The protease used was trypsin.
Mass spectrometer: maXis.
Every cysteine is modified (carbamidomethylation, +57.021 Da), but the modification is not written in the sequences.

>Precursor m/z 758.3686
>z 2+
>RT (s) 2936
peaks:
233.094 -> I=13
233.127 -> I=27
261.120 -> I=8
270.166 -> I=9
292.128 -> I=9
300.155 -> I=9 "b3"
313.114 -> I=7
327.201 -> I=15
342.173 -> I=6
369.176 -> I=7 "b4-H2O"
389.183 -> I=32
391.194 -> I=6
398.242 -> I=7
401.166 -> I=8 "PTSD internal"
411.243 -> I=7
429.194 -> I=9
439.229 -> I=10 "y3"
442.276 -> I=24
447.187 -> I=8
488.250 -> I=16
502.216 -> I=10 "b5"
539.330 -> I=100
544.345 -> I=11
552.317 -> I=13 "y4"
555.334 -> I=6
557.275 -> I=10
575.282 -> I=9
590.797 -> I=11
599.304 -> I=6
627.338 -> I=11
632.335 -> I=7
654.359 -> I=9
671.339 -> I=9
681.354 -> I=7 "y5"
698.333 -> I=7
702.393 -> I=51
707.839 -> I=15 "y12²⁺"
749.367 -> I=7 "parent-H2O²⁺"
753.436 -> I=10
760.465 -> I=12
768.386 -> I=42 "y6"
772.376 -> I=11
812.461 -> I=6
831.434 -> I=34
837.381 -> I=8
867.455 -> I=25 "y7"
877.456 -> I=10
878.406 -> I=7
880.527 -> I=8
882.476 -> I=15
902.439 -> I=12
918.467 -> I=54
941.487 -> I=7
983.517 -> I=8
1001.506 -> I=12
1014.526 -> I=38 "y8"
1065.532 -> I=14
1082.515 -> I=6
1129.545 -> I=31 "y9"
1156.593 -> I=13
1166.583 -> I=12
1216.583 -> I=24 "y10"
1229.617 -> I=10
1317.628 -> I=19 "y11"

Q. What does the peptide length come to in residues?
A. Residues: 13.

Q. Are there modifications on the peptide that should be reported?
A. No, none to report.

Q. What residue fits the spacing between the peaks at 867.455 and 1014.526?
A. The match is phenylalanine (F): gap 147.071, residue mass 147.068.

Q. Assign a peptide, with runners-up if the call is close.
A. {"TPTSDFVSELYTR": "99%"}

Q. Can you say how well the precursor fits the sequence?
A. Computed m/z 758.3699, giving -1.7 ppm error.